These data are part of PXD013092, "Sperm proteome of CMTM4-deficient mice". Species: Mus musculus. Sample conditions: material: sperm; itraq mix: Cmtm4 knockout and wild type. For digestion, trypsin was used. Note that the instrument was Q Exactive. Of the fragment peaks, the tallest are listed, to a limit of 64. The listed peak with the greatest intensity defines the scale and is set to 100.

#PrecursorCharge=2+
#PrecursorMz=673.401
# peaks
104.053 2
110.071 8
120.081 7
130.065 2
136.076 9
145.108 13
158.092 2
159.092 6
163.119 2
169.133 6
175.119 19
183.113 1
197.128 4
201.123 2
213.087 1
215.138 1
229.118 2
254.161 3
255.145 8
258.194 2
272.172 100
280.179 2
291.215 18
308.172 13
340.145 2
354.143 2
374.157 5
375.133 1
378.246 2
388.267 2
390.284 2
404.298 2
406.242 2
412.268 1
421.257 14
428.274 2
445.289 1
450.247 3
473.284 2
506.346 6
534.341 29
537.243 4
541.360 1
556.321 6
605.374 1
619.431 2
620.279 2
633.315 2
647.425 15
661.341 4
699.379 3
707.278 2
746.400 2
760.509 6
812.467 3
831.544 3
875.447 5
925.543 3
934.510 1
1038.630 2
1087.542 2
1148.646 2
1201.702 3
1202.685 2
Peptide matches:
* [iTRAQ4plex]-YLLLLAAGDPR	firm, 99%
PTMs: an iTRAQ 4-plex tag on the N-terminus
Formula: C60[13C]3H104N15[15N]O16
Explained intensity: 66%
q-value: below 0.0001
Taxon: Mus musculus
Precursor neutral mass: 1344.787 Da
Fragment annotation:
ion	m/z
y2	272.17
b3	534.34
y1	175.12
b4	647.43
b2	421.26
b1	308.17
whole tag	145.11
imm(Y)	136.08
y2-NH3	255.15
a3	506.35
b5	760.51
y7	699.38
y2-H2O	254.16
y8	812.47
b6	831.54
y9	925.54
y10	1038.63
y1-NH3	158.09
a1	280.18
a4	619.43
DP internal	213.09